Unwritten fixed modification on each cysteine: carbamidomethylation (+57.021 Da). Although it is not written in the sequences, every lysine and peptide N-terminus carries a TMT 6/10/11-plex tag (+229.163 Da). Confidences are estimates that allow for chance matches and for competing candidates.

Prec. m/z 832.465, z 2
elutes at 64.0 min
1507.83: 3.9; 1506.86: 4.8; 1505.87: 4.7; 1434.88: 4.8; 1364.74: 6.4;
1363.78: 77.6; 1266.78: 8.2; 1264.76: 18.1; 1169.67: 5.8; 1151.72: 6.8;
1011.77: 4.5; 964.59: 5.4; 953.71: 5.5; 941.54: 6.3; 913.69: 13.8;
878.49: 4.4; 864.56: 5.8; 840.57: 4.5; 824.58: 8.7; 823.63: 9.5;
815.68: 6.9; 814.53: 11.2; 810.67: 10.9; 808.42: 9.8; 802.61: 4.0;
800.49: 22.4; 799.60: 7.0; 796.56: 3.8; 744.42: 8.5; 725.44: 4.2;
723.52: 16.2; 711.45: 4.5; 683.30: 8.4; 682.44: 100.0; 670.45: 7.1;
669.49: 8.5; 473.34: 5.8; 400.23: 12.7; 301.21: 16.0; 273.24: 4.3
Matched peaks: y3 +PQR at 400.23; y6 +PLI at 723.52; y7 +T at 824.58; y8 +E at 953.71; y10 +SE at 1169.67; y11 +P at 1266.78; y12 +P at 1363.78; y12++ at 682.44; b1 +A at 301.21; b5 at 711.45; b6 +E at 840.57; b7 +T at 941.54; b9 +PL at 1151.72; b10 +I at 1264.76; a1 at 273.24; prec-H2O++ at 823.63; y12 13C at 1364.74
Peptide: APPSEETPLIPQR
Conf.: almost certain
Also possible: none
Modified residues: only the fixed ones | Matched intensity: 65% | Bond coverage: 8 of 12 | Protein: Tyrosine-protein kinase JAK3 (JAK3, P52333) | Neutral mass: 1662.915 Da | Residues the ladder does not order: S4-E5, P8-L9, P11-R13

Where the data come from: organism=Homo sapiens. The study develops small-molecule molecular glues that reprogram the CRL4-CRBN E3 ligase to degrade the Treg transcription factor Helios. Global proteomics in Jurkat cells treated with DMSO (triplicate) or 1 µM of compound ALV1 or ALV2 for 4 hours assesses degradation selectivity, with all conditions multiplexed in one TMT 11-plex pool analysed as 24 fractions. Experimental condition: run type: fraction series; strain: Jurkat; material: cells; health: T-cell acute lymphoblastic leukemia cell line; time: 4 hours; tmt channels: vehicle (DMSO) x3, ALV1 1 µM, ALV2 1 µM; fraction: 17. Protein digestion was performed with trypsin. Fragment spectra were generated by CID and measured on Orbitrap Fusion Lumos. Fragment m/z values are accurate only to about 0.5.